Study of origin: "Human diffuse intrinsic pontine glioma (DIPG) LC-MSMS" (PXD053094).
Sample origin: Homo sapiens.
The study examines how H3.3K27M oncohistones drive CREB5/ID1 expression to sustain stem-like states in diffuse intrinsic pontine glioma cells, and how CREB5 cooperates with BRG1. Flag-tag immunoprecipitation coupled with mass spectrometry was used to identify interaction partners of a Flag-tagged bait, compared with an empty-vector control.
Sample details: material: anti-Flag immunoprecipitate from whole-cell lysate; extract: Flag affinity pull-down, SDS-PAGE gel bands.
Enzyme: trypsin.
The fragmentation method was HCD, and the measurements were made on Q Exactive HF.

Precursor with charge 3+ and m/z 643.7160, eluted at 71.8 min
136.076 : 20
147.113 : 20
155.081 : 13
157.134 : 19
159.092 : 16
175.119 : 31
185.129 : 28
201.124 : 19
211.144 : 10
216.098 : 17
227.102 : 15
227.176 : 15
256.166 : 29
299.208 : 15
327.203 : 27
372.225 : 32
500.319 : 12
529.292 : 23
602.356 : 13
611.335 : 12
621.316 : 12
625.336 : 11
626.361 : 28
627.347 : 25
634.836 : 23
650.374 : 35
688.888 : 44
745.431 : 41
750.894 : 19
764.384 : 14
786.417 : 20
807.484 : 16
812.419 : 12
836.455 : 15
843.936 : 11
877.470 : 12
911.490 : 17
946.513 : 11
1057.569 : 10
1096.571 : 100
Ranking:
#1 LAAAILGGVDQIH(+57.02)IKPGAK, 70%
What each peak is: 688.888 (y13²⁺); 745.431 (y14²⁺); 372.225 (y4); 256.166 (b3); 185.129 (b2); 327.203 (b4); 147.113 (y1); 157.134 (a2); 201.124 (y2-NH3); 807.484 (y7); 299.208 (a4); 500.319 (y5)